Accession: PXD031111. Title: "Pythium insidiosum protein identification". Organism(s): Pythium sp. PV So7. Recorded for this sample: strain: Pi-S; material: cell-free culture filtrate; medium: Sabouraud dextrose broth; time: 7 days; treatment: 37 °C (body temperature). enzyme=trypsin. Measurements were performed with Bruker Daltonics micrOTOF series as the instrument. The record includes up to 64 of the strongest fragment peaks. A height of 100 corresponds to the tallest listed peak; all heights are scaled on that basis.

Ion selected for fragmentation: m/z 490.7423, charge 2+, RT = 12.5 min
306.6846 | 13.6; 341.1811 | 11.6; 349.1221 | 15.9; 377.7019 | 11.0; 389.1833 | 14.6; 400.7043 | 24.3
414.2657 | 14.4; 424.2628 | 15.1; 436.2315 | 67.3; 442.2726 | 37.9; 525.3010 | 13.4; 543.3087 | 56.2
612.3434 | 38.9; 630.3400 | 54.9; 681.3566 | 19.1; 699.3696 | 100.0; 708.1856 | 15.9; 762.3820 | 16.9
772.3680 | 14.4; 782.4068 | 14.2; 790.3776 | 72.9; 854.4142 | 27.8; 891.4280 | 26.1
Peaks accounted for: b4 442.2726; b5 543.3087; b6 630.3400; b7 790.3776; b8 891.4280; b4-H2O 424.2628; b5-H2O 525.3010; b6-H2O 612.3434; b7-H2O 772.3680; a7 762.3820
Leading candidate: KIAETSC(+57.02)TA
How sure: uncertain, 50%
Lower-ranked matches: KLAETSC(+57.02)TA (uncertain, 50%)